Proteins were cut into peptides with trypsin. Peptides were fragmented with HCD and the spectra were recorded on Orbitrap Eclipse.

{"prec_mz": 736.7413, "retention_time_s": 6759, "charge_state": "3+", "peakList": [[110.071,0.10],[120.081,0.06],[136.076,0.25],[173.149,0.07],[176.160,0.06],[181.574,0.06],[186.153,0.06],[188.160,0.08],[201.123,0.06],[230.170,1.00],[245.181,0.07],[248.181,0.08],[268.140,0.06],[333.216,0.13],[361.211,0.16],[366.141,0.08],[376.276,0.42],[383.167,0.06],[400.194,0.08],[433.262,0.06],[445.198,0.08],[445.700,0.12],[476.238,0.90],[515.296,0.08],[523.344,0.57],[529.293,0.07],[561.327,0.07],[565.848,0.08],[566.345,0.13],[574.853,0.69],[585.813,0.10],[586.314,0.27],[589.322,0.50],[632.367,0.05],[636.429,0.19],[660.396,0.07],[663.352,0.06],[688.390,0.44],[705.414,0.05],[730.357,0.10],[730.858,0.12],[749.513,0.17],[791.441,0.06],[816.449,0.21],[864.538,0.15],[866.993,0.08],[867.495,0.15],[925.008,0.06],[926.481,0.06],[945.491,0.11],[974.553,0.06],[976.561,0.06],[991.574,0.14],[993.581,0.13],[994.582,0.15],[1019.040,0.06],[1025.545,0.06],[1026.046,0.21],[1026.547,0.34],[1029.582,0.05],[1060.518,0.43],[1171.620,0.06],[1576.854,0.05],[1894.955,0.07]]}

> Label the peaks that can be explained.
120.08 (immonium F), 230.17 (tag ion), 333.22 (a1), 361.21 (b1), 376.28 (y1), 400.19 (DQR internal), 476.24 (b2), 523.34 (y2), 561.33 (a3), 565.85 (y7-H2O++), 566.35 (y7-NH3++), 574.85 (y7++), 589.32 (b3), 632.37 (y8++), 636.43 (y3), 660.40 (a4), 688.39 (b4), 730.36 (b10++), 730.86 (b10++ isotope), 749.51 (y4), 816.45 (b5), 864.54 (y5), 866.99 (y12++), 867.50 (y12++ isotope), 945.49 (b6), 1060.52 (b7)

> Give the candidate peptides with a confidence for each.
[TMT6plex]-MDLVQEDQRDLIFK[TMT6plex]
Match probability: 99%

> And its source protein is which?
Ras-related GTP-binding protein A (Rraga, Q80X95), residues 129 to 142; the same sequence is also encoded elsewhere (other genes: 1).